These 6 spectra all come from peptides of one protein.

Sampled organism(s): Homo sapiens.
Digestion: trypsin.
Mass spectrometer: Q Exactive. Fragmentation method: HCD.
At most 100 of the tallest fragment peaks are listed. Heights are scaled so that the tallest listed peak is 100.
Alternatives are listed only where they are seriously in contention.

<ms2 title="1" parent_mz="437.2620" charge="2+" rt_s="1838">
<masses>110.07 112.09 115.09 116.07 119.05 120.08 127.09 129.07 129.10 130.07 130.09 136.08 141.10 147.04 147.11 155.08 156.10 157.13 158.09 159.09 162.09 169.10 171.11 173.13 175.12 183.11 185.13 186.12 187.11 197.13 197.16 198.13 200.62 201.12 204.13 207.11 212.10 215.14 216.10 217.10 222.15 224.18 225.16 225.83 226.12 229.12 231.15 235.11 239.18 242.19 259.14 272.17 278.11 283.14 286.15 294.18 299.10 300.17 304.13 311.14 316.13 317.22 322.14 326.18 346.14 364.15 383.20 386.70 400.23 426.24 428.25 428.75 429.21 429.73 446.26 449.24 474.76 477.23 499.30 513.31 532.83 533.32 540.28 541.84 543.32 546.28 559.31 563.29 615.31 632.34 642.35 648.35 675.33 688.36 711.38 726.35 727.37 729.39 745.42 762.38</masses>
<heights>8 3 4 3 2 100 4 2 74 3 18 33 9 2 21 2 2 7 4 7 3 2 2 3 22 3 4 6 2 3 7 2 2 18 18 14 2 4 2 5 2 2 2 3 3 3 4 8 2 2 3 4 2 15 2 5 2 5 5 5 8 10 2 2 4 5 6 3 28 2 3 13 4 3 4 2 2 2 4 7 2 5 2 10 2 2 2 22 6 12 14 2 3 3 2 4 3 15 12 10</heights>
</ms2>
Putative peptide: KLWEIGK - almost certain
Peaks accounted for: y1 at 147.11, y2 at 204.13, y3 at 317.22, y4 at 446.26, y5 at 632.34, y6 at 745.42, b2 at 242.19, y1-H2O at 129.10, y1-NH3 at 130.09, y2-H2O at 186.12, y2-NH3 at 187.11, y4-H2O at 428.25, y5-NH3 at 615.31, b2-H2O at 224.18, b2-NH3 at 225.16, b4-NH3 at 540.28, prec-NH3^2 at 428.75, W immonium at 159.09

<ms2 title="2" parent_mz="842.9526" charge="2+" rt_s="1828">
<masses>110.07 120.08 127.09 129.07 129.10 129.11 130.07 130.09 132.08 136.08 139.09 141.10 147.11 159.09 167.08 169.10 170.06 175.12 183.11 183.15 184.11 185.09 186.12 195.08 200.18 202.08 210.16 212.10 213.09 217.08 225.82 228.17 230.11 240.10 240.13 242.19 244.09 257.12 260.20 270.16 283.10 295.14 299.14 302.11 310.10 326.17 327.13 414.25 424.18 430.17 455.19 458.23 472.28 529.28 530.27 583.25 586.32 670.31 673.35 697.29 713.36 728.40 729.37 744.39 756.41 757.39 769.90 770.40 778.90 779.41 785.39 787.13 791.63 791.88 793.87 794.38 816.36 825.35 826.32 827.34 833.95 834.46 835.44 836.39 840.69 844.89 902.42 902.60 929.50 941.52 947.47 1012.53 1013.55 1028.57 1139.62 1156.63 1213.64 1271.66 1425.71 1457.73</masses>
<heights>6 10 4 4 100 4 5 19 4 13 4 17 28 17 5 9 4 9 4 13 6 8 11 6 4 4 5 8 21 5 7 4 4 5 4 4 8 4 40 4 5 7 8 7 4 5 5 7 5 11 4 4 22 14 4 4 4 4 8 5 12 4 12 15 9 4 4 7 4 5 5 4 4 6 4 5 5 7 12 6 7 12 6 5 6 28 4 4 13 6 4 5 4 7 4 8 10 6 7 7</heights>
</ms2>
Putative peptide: KVWDQVK[Carbamidomethyl]ASNPDLK - highly likely
Peaks accounted for: y1 at 147.11, y2 at 260.20, y4 at 472.28, y5 at 586.32, y6 at 673.35, y7 at 744.39, y8 at 929.50, y9 at 1028.57, y10 at 1156.63, y11 at 1271.66, y12 at 1457.73, y12^2 at 729.37, y13^2 at 778.90, b2 at 228.17, b3 at 414.25, b4 at 529.28, b6 at 756.41, b7 at 941.52, b10 at 1213.64, b12 at 1425.71, b12^2 at 713.36, b13^2 at 769.90, y1-H2O at 129.10, y1-NH3 at 130.09, y2-H2O at 242.19, y10-NH3 at 1139.62, y13-NH3^2 at 770.40, b2-H2O at 210.16, a2 at 200.18, a6 at 728.40, prec-H2O^2 at 833.95, internal PDL at 326.17, internal WDQ at 430.17, internal K[Carbamidomethyl]ASN at 458.23, W immonium at 159.09, y13^2 M+1 at 779.41, prec-H2O^2 M+1 at 834.46

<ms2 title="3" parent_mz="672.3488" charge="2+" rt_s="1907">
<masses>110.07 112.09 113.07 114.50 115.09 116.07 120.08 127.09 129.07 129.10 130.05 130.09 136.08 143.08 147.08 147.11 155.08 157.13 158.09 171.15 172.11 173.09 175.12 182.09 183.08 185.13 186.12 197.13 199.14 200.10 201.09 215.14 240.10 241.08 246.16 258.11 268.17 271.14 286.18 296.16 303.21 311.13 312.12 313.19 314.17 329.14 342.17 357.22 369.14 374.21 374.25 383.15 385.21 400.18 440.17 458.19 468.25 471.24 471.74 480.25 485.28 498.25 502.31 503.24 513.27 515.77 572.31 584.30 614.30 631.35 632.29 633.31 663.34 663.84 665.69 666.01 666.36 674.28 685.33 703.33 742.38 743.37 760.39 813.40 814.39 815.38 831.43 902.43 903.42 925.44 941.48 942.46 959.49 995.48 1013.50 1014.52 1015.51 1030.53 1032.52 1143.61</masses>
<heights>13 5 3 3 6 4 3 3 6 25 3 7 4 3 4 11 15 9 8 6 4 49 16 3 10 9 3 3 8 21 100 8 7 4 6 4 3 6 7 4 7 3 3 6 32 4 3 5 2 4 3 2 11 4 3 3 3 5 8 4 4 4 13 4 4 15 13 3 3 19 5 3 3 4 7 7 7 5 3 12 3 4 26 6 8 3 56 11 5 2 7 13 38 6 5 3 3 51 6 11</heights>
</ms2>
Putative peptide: AEIAQAEEQARK - almost certain
Peaks accounted for: y1 at 147.11, y2 at 303.21, y3 at 374.25, y4 at 502.31, y5 at 631.35, y6 at 760.39, y7 at 831.43, y8 at 959.49, y8^2 at 480.25, y9 at 1030.53, y9^2 at 515.77, y10 at 1143.61, y10^2 at 572.31, b2 at 201.09, b3 at 314.17, b4 at 385.21, b5 at 513.27, b6 at 584.30, y1-H2O at 129.10, y1-NH3 at 130.09, y3-NH3 at 357.22, y4-NH3 at 485.28, y6-H2O at 742.38, y6-NH3 at 743.37, y8-H2O at 941.48, y8-NH3 at 942.46, y8-H2O^2 at 471.24, y8-NH3^2 at 471.74, y9-NH3 at 1013.50, b2-H2O at 183.08, b3-H2O at 296.16, a2 at 173.09, prec-H2O^2 at 663.34, prec-NH3^2 at 663.84, internal IA-CO at 157.13, internal AQ-CO at 172.11, internal IA at 185.13, internal AQ at 200.10, internal EQ-H2O at 240.10, internal EQ at 258.11, internal AQA at 271.14, internal QAE-H2O at 311.13, internal IAQ at 313.19, internal QAE at 329.14, internal AQAE at 400.18, internal QAEE at 458.19, R-NH3 immonium at 112.09

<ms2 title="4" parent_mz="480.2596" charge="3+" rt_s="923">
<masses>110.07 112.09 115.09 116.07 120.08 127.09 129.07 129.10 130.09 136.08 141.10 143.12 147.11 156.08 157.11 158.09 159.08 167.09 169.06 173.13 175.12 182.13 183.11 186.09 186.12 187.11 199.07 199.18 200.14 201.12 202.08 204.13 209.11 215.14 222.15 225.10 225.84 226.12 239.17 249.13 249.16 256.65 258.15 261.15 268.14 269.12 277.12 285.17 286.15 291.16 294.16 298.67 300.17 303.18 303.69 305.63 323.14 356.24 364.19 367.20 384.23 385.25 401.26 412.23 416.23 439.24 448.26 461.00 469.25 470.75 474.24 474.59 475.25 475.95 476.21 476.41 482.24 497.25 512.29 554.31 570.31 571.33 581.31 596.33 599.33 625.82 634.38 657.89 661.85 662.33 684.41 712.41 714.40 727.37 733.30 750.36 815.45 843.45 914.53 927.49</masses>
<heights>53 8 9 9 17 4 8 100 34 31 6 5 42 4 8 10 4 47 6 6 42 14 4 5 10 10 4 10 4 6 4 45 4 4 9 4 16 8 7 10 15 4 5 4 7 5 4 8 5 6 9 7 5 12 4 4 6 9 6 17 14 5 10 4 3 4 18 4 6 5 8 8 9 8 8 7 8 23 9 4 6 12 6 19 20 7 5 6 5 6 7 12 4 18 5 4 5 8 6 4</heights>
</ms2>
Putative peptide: RQVQSLMVH[Carbamidomethyl]QR - highly likely
Peaks accounted for: y1 at 175.12, y2 at 303.18, y3 at 497.25, y3^2 at 249.13, y4 at 596.33, y4^2 at 298.67, y5 at 727.37, y5^2 at 364.19, y7 at 927.49, b2 at 285.17, b3 at 384.23, b4 at 512.29, b4^2 at 256.65, b5 at 599.33, b5^2 at 300.17, b6 at 712.41, b7 at 843.45, y1-H2O at 157.11, y1-NH3 at 158.09, y2-NH3 at 286.15, b2-NH3 at 268.14, b5-H2O at 581.31, b5-H2O^2 at 291.16, a3 at 356.24, a5 at 571.33, a6 at 684.41, a7 at 815.45, prec-NH3^3 at 474.59, H immonium at 110.07, R-NH3 immonium at 112.09

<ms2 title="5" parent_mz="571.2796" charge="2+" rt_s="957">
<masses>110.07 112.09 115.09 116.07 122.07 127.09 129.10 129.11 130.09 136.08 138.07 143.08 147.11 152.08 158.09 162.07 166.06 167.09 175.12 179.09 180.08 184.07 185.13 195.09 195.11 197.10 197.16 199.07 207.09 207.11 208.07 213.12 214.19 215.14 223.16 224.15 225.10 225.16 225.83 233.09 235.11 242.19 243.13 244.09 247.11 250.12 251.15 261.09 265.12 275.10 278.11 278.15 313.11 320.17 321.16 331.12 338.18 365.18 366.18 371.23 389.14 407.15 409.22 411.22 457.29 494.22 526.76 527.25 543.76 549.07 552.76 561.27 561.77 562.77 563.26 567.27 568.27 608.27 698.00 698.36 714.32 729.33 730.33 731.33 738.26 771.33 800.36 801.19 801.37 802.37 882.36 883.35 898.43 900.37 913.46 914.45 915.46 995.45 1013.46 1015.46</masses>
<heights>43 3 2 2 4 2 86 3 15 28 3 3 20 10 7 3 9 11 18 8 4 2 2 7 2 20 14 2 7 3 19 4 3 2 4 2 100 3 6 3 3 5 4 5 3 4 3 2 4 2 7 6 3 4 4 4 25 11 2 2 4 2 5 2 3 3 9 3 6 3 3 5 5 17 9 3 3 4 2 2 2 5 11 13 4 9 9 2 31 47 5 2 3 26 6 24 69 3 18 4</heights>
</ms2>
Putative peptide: KIEYNESMK - almost certain
Peaks accounted for: y1 at 147.11, y2 at 278.15, y3 at 365.18, y4 at 494.22, y5 at 608.27, y6 at 771.33, y7 at 900.37, y8 at 1013.46, b2 at 242.19, b3 at 371.23, b8 at 995.45, y1-H2O at 129.10, y1-NH3 at 130.09, y7-H2O at 882.36, y7-NH3 at 883.35, b2-NH3 at 225.16, a2 at 214.19, prec-NH3^2 at 562.77, Y immonium at 136.08

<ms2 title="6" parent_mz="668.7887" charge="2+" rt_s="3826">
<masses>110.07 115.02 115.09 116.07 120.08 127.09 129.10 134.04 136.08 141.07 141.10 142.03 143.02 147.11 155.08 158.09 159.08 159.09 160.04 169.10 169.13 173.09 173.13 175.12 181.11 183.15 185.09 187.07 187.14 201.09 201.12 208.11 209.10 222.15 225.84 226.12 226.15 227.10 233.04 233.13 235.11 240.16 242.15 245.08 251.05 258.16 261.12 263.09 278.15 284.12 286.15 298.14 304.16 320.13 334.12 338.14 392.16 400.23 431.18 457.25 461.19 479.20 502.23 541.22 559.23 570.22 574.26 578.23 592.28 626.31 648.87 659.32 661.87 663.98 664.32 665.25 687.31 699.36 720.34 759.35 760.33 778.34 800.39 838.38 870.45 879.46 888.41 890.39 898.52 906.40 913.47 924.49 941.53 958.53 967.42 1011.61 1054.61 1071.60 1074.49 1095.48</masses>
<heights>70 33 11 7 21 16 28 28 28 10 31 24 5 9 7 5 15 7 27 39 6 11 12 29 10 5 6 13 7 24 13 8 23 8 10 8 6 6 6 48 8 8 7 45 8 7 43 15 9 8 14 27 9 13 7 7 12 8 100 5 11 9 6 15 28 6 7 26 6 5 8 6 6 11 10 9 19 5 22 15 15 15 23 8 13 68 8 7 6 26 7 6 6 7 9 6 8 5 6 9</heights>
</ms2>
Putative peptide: GEPYMSIQPAED - almost certain
Peaks accounted for: y1 at 134.04, y2 at 263.09, y3 at 334.12, y4 at 431.18, y5 at 559.23, y7 at 759.35, y8 at 890.39, b2 at 187.07, b3 at 284.12, b5 at 578.23, b6 at 665.25, b7 at 778.34, b8 at 906.40, b10 at 1074.49, y2-H2O at 245.08, y5-H2O at 541.22, b7-H2O at 760.33, a2 at 159.08, internal PAE at 298.14, internal PYM at 392.16, internal PYMS at 479.20, internal PYMSI at 592.28, internal PYMSIQ at 720.34, Y immonium at 136.08

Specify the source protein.
SWI/SNF-related matrix-associated actin-dependent regulator of chromatin subfamily E member 1 (SMARCE1, Q969G3).

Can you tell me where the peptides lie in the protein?
KVWDQVKASNPDLK (79-92), KLWEIGK (92-98), KIEYNESMK (123-131), GEPYMSIQPAED (167-178), RQVQSLMVHQR (229-239), AEIAQAEEQARK (287-298).

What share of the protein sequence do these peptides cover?
Coverage: 64 of 411 residues, 16%.